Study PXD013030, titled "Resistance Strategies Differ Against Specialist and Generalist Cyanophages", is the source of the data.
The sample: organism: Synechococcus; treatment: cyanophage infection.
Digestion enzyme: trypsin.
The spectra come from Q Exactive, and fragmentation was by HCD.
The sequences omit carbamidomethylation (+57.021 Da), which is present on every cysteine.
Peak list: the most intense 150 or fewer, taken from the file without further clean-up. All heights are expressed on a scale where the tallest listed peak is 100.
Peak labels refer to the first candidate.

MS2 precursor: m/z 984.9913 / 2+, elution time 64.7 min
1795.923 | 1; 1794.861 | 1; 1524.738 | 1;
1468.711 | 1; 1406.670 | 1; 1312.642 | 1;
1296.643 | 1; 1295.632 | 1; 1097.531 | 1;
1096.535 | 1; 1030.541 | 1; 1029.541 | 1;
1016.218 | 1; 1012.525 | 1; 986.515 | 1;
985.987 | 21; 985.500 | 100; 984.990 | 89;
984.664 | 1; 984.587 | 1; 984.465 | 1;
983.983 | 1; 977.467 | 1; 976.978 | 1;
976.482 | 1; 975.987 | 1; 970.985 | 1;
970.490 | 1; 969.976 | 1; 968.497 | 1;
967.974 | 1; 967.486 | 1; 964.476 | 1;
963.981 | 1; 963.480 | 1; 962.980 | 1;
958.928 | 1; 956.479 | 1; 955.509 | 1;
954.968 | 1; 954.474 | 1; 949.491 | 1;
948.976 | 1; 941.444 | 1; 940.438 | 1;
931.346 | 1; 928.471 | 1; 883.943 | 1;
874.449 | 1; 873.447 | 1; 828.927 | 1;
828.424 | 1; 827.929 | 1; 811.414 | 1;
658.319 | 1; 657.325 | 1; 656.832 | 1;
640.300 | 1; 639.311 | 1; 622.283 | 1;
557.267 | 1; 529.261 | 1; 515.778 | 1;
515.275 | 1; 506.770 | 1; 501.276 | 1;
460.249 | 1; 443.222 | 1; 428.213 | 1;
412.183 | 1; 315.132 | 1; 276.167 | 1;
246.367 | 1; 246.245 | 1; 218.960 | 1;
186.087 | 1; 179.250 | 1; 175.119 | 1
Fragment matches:
175.12,y1 +R
276.17,y2 +T
501.28,y4 +PQ
873.45,y8
1029.54,y9 +R
515.28,y9^2+
1312.64,y12 +PAD
656.83,y12^2+
827.93,y15^2+ +LTQ
956.48,y17^2+ +QE
186.09,b2 +GQ
315.13,b3 +E
428.21,b4 +L
529.26,b5 +T
657.33,b6 +Q
940.44,b9 +PAD
1096.54,b10 +R
1468.71,b14
1794.86,b17 +PQT
658.32,y6-NH3
1012.53,y9-NH3
506.77,y9-NH3^2+
1295.63,y12-NH3
1524.74,y14-NH3
883.94,y16-NH3^2+
639.31,b6-H2O
640.30,b6-NH3
975.99,prec-H2O^2+
976.48,prec-NH3^2+
984.99,prec^2+
412.18,int QPAD
515.78,y9^2+ isotope
828.42,y15^2+ isotope
828.93,y15^2+ 2nd isotope
874.45,y8 isotope
941.44,b9 isotope
976.98,prec-NH3^2+ isotope
985.50,prec^2+ isotope
1030.54,y9 isotope
1097.53,b10 isotope
1296.64,y12-NH3 isotope
Call: GQELTQPADRPTSSPQTR - 99%
Mass error: +1.0 ppm
Matched intensity: 88%
Neutral mass: 1967.968 Da